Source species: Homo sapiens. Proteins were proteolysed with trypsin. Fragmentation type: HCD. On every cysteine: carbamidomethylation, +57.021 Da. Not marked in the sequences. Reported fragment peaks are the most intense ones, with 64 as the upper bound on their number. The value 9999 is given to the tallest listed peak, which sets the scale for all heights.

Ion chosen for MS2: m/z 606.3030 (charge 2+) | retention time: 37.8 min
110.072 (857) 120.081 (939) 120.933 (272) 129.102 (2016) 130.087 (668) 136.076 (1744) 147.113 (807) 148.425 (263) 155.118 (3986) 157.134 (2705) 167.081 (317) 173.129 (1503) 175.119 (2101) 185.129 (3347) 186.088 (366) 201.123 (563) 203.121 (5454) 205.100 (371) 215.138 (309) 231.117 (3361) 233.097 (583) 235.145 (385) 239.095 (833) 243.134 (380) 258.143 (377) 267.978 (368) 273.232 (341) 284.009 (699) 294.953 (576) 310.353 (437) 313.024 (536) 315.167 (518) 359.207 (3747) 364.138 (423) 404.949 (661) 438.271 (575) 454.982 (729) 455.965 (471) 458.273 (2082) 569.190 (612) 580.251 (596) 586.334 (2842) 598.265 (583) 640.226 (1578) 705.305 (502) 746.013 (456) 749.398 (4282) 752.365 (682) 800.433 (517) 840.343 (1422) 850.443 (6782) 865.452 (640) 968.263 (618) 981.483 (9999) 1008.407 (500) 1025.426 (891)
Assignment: VMMTYQVPSR
Posterior probability: 0.99
Elemental formula: C52H86N14O15S2
Monoisotopic mass: 1210.5839 Da
Error: +6.3 ppm
Intensity explained: 55%
Source protein: Period circadian protein homolog 1 (PER1, O15534)
Order taken from the database: V1-M2, P8-S9
Peak assignments:
110.072 (857) [n/a] 120.081 (939) [n/a] 120.933 (272) [n/a] 129.102 (2016) [n/a] 130.087 (668) [n/a] 136.076 (1744) [immonium Y] 147.113 (807) [n/a] 148.425 (263) [n/a] 155.118 (3986) [n/a] 157.134 (2705) [n/a] 167.081 (317) [n/a] 173.129 (1503) [n/a] 175.119 (2101) [y1] 185.129 (3347) [n/a] 186.088 (366) [n/a] 201.123 (563) [n/a] 203.121 (5454) [a2] 205.100 (371) [int(MT-CO)] 215.138 (309) [n/a] 231.117 (3361) [b2] 233.097 (583) [int(MT)] 235.145 (385) [n/a] 239.095 (833) [n/a] 243.134 (380) [n/a] 258.143 (377) [n/a] 267.978 (368) [n/a] 273.232 (341) [n/a] 284.009 (699) [n/a] 294.953 (576) [n/a] 310.353 (437) [n/a] 313.024 (536) [n/a] 315.167 (518) [n/a] 359.207 (3747) [y3] 364.138 (423) [int(MMT)] 404.949 (661) [n/a] 438.271 (575) [n/a] 454.982 (729) [n/a] 455.965 (471) [n/a] 458.273 (2082) [y4] 569.190 (612) [n/a] 580.251 (596) [n/a] 586.334 (2842) [y5] 598.265 (583) [n/a] 640.226 (1578) [n/a] 705.305 (502) [n/a] 746.013 (456) [n/a] 749.398 (4282) [y6] 752.365 (682) [n/a] 800.433 (517) [n/a] 840.343 (1422) [n/a] 850.443 (6782) [y7] 865.452 (640) [n/a] 968.263 (618) [n/a] 981.483 (9999) [y8] 1008.407 (500) [n/a] 1025.426 (891) [n/a]